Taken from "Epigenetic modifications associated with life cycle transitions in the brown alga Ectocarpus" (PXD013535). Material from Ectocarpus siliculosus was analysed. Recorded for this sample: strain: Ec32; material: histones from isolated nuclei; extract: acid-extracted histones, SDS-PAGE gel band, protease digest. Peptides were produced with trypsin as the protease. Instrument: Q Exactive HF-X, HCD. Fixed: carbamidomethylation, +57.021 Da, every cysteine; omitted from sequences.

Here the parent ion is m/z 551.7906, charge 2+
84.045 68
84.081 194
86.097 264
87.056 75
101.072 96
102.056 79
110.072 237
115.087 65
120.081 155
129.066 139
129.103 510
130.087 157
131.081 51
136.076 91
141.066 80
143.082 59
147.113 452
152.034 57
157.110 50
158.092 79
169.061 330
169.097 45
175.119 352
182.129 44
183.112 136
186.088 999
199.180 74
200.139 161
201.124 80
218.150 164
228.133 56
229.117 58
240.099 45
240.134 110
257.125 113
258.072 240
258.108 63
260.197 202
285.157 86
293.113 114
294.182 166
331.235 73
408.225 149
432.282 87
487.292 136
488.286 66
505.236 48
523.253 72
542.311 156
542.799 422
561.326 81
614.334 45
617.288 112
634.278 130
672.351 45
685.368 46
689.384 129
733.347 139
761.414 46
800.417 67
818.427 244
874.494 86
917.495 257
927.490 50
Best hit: GQVEQETLAK (prob. 99%)
Modifications: none
Chemical formula: C46H79N13O18
Monoisotopic mass: 1101.5666 Da
Mass error: +0.0 ppm
Share of listed intensity explained: 51%
Bond coverage: 8 of 9
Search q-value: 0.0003
Precursor neutral mass: 1101.567 Da
Marked peaks:
E-H2O immonium 84.045
K-NH3 immonium 84.081
L/I immonium 86.097
Q immonium 101.072
E immonium 102.056
y1-H2O+ 129.103
y1-NH3+ 130.087
y1+ 147.113
a2+ 158.092
b2-NH3+ 169.061
b2+ 186.088
y2-H2O+ 200.139
y2-NH3+ 201.124
y2+ 218.150
b3+ 285.157
y3+ 331.235
y4+ 432.282
y5+ 561.326
y6-NH3+ 672.351
y6+ 689.384
y7-H2O+ 800.417
y7+ 818.427
y8+ 917.495